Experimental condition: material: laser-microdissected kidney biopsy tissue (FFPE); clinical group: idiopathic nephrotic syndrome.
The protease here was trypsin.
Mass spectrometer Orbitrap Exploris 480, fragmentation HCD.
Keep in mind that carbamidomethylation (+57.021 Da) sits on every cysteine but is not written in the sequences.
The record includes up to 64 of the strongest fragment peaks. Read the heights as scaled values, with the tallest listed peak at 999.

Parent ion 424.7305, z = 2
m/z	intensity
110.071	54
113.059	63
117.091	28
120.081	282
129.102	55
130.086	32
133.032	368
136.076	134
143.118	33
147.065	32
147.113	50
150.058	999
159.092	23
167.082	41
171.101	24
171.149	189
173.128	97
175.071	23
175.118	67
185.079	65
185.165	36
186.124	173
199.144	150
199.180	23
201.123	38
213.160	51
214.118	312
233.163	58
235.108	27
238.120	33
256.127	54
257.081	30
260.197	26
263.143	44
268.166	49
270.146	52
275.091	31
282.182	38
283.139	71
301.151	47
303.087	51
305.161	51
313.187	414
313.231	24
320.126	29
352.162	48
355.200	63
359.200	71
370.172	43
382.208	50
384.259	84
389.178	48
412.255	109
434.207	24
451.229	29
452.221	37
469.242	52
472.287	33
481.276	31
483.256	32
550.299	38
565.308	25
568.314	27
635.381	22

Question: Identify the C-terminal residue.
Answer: Methionine, M.

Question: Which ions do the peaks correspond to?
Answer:
| m/z | ion |
|---|---|
| 150.058 | y1 +M |
| 263.143 | y2 +I |
| 199.144 | b2 +VV |
| 313.187 | b3 +N |
| 412.255 | b4 +V |
| 481.276 | b5-H2O |
| 568.314 | b6-H2O |
| 171.149 | a2 |
| 384.259 | a4 |
| 283.139 | int(NVS-H2O) |
| 301.151 | int(NVS) |

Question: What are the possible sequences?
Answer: {"VVNVSSIM": "95%"}